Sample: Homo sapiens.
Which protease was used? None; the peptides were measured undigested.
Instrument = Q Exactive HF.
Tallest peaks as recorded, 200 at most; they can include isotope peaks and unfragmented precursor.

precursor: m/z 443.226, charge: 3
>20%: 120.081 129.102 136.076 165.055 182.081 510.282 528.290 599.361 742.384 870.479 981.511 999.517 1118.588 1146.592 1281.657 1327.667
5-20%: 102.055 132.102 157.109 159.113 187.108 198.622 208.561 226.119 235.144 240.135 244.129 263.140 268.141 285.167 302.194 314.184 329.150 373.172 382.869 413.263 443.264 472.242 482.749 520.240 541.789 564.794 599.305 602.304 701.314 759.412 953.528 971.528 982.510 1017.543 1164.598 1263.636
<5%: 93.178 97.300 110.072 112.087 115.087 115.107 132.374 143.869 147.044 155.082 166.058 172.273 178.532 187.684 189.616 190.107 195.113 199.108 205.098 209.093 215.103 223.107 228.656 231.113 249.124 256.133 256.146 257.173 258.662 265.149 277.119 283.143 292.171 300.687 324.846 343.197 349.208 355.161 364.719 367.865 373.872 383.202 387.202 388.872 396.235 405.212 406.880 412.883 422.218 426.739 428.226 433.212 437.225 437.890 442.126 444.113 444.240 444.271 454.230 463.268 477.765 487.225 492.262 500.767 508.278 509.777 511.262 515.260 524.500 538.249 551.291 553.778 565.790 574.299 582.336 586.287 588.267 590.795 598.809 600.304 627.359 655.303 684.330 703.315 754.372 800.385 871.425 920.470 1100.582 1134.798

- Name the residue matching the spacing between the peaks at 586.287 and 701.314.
  It works out to 115.027, which fits aspartate (D) (residue mass 115.027).

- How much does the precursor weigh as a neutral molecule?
  Take the m/z, subtract 1.00728, multiply what remains by 3, and you get 1326.656 Da.

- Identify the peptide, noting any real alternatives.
  RQKDVDKEFY (confidence 99%)

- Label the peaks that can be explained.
  102.06	E immonium
112.09	R-NH3 immonium
120.08	F immonium
136.08	Y immonium
182.08	y1
187.11	internal-DV-CO
198.62	b3-NH3++
215.10	internal-DV
244.13	internal-KD
249.12	internal-EF-CO
256.13	b4-NH3++
257.17	a2
268.14	b2-NH3
277.12	internal-EF
285.17	b2
314.18	b5++
329.15	y2
343.20	internal-KDV
355.16	internal-DKE-H2O
373.17	internal-DKE
387.20	internal-KEF-H2O
396.24	b3-NH3
405.21	internal-KEF
413.26	b3
426.74	b7-H2O++
437.23	parent-H2O+++
472.24	internal-VDKE
510.28	b4-H2O
511.26	b4-NH3
520.24	internal-DKEF
528.29	b4
564.79	b9-H2O++
586.29	y4
599.36	a5
627.36	b5
701.31	y5
742.38	b6
800.39	y6
870.48	b7
971.53	a8
981.51	b8-H2O
982.51	b8-H2O iso1
999.52	b8
1118.59	a9
1146.59	b9
1327.67	parent

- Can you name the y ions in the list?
  y1, y2, y4, y5 and y6.